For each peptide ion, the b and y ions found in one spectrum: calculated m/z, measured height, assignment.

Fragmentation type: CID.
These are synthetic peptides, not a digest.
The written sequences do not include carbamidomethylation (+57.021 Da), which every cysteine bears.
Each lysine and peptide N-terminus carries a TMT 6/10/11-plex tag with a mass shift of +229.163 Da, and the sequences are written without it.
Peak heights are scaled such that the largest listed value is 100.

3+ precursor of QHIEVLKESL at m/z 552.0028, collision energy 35
248.147=5 [b2^2+] 304.690=14 [b3^2+] 348.177=2 [y3] 358.229=4 [b1] 369.211=93 [b4^2+] 409.763=4 [y5^2+] 418.745=100 [b5^2+] 459.297=5 [y6^2+]
475.287=23 [b6^2+] 495.288=53 [b2] 523.818=4 [y7^2+] 580.360=7 [y8^2+] 608.372=9 [b3] 653.916=47 [b7^2+] 705.434=33 [y4] 718.437=9 [b8^2+]
737.414=12 [b4] 761.953=2 [b9^2+] 818.518=26 [y5] 836.483=4 [b5] 917.587=14 [y6] 1046.630=9 [y7]

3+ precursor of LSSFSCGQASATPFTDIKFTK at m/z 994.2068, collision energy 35
312.700=3 [y3^2+] 343.254=10 [b1] 376.276=27 [y1] 430.286=8 [b2] 477.323=11 [y2] 491.328=6 [y4^2+] 517.318=14 [b3] 547.871=68 [y5^2+]
605.384=11 [y6^2+] 624.392=22 [y3] 655.908=8 [y7^2+] 664.387=22 [b4] 729.442=5 [y8^2+] 751.419=20 [b5] 777.968=100 [y9^2+] 828.492=42 [y10^2+]
864.011=23 [y11^2+] 907.527=32 [y12^2+] 911.449=28 [b6] 943.045=33 [y13^2+] 968.471=19 [b7] 981.650=27 [y4] 1035.585=15 [y15^2+] 1094.734=22 [y5]
1096.529=30 [b8] 1115.601=11 [y16^2+] 1159.117=15 [y17^2+] 1167.567=27 [b9] 1179.114=14 [b18^2+] 1209.761=15 [y6] 1232.651=10 [y18^2+] 1252.648=13 [b19^2+]
1254.599=22 [b10] 1276.167=13 [y19^2+] 1303.172=8 [b20^2+] 1310.808=18 [y7] 1319.683=14 [y20^2+] 1325.636=19 [b11] 1426.683=35 [b12] 1457.877=6 [y8]
1554.930=57 [y9] 1655.977=9 [y10] 1670.805=4 [b14] 1727.014=4 [y11] 1771.852=3 [b15] 1814.046=5 [y12] 1885.083=1 [y13] 1886.879=16 [b16]

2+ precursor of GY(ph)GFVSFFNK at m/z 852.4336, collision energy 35
287.192=7 [b1] 376.276=34 [y1] 490.319=34 [y2] 530.221=13 [b2] 559.316=3 [y7^2+] 587.243=8 [b3] 637.387=49 [y3] 734.311=40 [b4]
784.456=45 [y4] 833.380=83 [b5] 871.488=100 [y5] 920.412=6 [b6] 970.556=35 [y6] 1067.480=5 [b7] 1117.624=13 [y7] 1174.646=23 [y8]
1214.548=27 [b8] 1328.591=36 [b9] 1417.675=7 [y9]

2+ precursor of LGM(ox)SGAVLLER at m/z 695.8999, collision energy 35
304.162=6 [y2] 315.203=43 [y5^2+] 343.254=70 [b1] 400.276=46 [b2] 417.246=17 [y3] 496.266=2 [y9^2+] 530.330=19 [y4] 547.311=18 [b3]
629.398=31 [y5] 634.343=12 [b4] 700.435=6 [y6] 757.457=58 [y7] 762.402=33 [b6] 844.489=54 [y8] 861.470=73 [b7] 974.554=55 [b8]
991.524=8 [y9] 1048.546=71 [y10] 1087.638=37 [b9] 1216.681=100 [b10]